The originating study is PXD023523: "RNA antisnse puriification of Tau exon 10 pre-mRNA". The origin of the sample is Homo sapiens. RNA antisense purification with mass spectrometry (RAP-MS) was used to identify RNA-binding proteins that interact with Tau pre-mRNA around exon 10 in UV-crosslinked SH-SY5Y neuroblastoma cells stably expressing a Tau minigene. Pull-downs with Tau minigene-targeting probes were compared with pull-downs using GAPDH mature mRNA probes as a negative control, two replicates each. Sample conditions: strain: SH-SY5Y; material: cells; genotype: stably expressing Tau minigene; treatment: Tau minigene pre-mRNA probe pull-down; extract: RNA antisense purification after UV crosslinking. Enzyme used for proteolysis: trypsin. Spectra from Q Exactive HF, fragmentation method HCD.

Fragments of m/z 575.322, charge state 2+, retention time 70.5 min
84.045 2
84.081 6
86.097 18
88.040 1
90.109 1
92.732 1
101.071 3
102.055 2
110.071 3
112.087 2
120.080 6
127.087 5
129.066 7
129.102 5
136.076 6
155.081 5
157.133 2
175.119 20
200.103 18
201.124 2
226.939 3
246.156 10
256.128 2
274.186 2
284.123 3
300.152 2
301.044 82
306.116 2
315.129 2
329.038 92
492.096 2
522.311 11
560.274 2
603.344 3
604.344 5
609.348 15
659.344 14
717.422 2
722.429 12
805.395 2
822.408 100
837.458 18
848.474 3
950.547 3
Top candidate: GAALDLSPLHR
Certainty: confident, 99%
Also possible: nothing close
Mods: none | Cleavages seen: 7 of 10 | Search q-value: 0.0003 | Protein match: Receptor for retinol uptake STRA6 (STRA6, Q9BX79) | Location: 398-408 | Measured neutral mass: 1148.629 Da | Residues whose order the peaks leave open: G1-A2, P8-H10
Assignments:
  86.10 immonium L/I
  88.04 immonium D
  101.07 a2+
  110.07 immonium H
  112.09 immonium R-NH3
  129.07 b2+
  175.12 y1+
  200.10 b3+
  522.31 y4+
  609.35 y5+
  722.43 y6+
  837.46 y7+
  950.55 y8+